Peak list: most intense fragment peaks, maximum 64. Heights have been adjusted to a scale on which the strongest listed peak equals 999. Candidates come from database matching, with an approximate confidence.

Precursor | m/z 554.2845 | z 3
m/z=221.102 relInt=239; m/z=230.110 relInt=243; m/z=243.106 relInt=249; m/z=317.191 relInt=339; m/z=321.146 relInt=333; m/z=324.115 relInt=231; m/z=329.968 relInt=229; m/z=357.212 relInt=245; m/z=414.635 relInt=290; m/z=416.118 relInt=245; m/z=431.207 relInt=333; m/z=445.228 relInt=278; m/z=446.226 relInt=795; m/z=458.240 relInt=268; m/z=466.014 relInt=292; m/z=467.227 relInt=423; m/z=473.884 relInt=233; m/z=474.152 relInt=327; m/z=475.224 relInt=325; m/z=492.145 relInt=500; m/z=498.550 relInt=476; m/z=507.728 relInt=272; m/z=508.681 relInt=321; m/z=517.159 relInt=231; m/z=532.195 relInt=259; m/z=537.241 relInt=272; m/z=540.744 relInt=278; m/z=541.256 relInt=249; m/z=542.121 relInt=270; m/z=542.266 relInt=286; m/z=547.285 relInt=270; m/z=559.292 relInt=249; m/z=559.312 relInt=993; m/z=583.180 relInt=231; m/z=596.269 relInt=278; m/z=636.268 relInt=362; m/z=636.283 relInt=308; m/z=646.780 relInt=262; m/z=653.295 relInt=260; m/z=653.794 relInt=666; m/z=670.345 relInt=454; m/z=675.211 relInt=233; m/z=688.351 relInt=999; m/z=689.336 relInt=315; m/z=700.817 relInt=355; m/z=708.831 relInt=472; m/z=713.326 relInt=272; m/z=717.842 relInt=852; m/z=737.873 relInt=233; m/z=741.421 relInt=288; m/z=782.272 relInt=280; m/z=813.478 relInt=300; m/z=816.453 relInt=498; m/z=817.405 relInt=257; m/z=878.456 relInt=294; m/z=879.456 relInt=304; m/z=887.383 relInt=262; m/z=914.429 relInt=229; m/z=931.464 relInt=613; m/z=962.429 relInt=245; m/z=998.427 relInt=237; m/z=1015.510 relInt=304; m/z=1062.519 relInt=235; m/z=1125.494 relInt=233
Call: ILKDEMN(+0.98)KEIEAAR (0.99)
Mods: deamidation on N7
Monoisotopic mass: 1659.8502 Da
Matched intensity: 33%
Bonds covered: 9 of 13
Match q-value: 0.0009
Peak labels: 317.191 y3+ | 446.226 y4+ | 559.312 y5+ | 688.351 y6+ | 816.453 y7+ | 931.464 y8+ | 1062.519 y9+ | 653.794 y11++ | 717.842 y12++ | 670.345 y6-H2O+ | 708.831 y12-H2O++ | 357.212 internal-LKD

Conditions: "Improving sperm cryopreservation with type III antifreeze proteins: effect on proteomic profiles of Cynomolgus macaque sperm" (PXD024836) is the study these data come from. Conditions of this sample: organism: Macaca fascicularis; material: sperm. Cleavage enzyme: trypsin. The instrument in this experiment was timsTOF Pro.